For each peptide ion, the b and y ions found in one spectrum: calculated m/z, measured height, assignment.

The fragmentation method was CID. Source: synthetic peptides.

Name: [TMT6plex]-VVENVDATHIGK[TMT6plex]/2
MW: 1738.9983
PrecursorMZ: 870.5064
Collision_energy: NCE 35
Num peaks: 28
329.24 26 b1+
376.28 10 y1+
428.31 22 b2+
433.30 66 y2+
546.38 39 y3+
557.35 33 b3+
592.34 2 y9++
597.82 4 b9++
654.36 4 b10++
656.86 2 y10++
671.39 34 b4+
682.87 3 b11++
683.44 40 y4+
706.39 11 y11++
770.46 33 b5+
784.49 30 y5+
855.52 86 y6+
885.49 100 b6+
956.53 25 b7+
970.55 43 y7+
1057.57 30 b8+
1069.62 16 y8+
1183.66 32 y9+
1194.63 35 b9+
1307.72 30 b10+
1312.71 21 y10+
1364.74 8 b11+
1411.77 30 y11+

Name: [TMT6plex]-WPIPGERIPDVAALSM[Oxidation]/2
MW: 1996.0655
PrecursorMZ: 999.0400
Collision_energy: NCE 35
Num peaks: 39
366.17 2 y3+
416.25 59 b1+
437.21 2 y4+
508.24 2 y5+
513.30 6 b2+
589.85 2 b8++
607.31 5 y6+
609.31 2 y11++
626.39 38 b3+
637.82 2 y12++
638.37 2 b9++
686.35 4 y13++
695.89 88 b10++
722.34 1 y7+
723.44 2 b4+
742.89 1 y14++
745.42 11 b11++
780.46 14 b5+
791.42 6 y15++
816.46 61 b13++
819.39 8 y8+
873.00 100 b14++
909.50 12 b6+
916.52 67 b15++
932.48 9 y9+
1065.60 5 b7+
1088.58 6 y10+
1178.69 10 b8+
1217.62 4 y11+
1274.64 2 y12+
1275.74 2 b9+
1371.69 35 y13+
1390.77 13 b10+
1484.78 2 y14+
1489.84 4 b11+
1560.87 4 b12+
1581.83 61 y15+
1631.91 5 b13+
1744.99 4 b14+

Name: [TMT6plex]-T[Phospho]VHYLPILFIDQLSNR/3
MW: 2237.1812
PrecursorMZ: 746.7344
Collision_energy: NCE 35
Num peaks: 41
245.14 2 y4++
289.16 8 y2+
309.17 2 y5++
324.16 25 b3++
376.19 46 y3+
405.69 28 b4++
411.18 4 b1+
423.23 2 y7++
462.23 34 b5++
489.28 23 y4+
496.76 6 y8++
510.25 12 b2+
553.30 29 y9++
567.30 46 b7++
609.85 8 y10++
617.34 26 y5+
623.84 48 b8++
647.31 28 b3+
658.37 58 y11++
697.38 100 b9++
714.91 78 y12++
732.36 42 y6+
753.92 5 b10++
796.45 4 y13++
810.37 16 b4+
811.43 25 b11++
845.45 27 y7+
864.98 4 y14++
875.46 21 b12++
914.51 8 y15++
923.46 55 b5+
932.00 19 b13++
975.52 10 b14++
992.52 43 y8+
1020.51 7 b6+
1032.54 8 b15++
1105.60 20 y9+
1133.60 3 b7+
1218.68 3 y10+
1246.68 4 b8+
1315.74 23 y11+

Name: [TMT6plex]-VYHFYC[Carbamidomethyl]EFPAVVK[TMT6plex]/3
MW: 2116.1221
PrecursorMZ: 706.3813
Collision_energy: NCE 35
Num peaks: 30
315.18 2 b3++
371.75 13 y5++
376.28 13 y1+
388.72 3 b4++
445.29 3 y6++
470.25 5 b5++
475.34 26 y2+
492.30 1 b2+
550.27 9 b6++
574.41 14 y3+
589.83 2 y8++
614.79 53 b7++
629.36 6 b3+
645.45 10 y4+
671.36 1 y9++
688.32 100 b8++
736.85 8 b9++
742.50 74 y5+
744.89 4 y10++
772.37 22 b10++
776.43 5 b4+
821.90 32 b11++
871.43 11 b12++
889.57 7 y6+
894.95 2 y12++
939.49 5 b5+
1018.61 3 y7+
1178.64 2 y8+
1228.57 3 b7+
1375.63 8 b8+

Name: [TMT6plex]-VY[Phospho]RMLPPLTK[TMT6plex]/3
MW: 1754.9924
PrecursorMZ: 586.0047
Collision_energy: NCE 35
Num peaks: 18
344.23 5 y4++
364.69 6 b3++
376.28 11 y1+
392.76 53 y5++
430.21 19 b4++
477.32 15 y2+
486.75 100 b5++
535.28 27 b6++
572.27 2 b2+
590.41 5 y3+
640.35 6 b8++
687.46 24 y4+
690.87 2 b9++
714.39 1 y9++
784.51 57 y5+
859.41 4 b4+
897.60 1 y6+
972.49 33 b5+

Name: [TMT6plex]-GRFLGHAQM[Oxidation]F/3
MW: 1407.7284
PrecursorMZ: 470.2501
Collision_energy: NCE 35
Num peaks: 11
166.09 2 y1+
295.68 2 b3++
313.12 11 y2+
441.18 4 y3+
443.29 22 b2+
449.27 100 b6++
484.79 13 b7++
512.22 1 y4+
548.81 49 b8++
590.36 5 b3+
622.33 15 b9++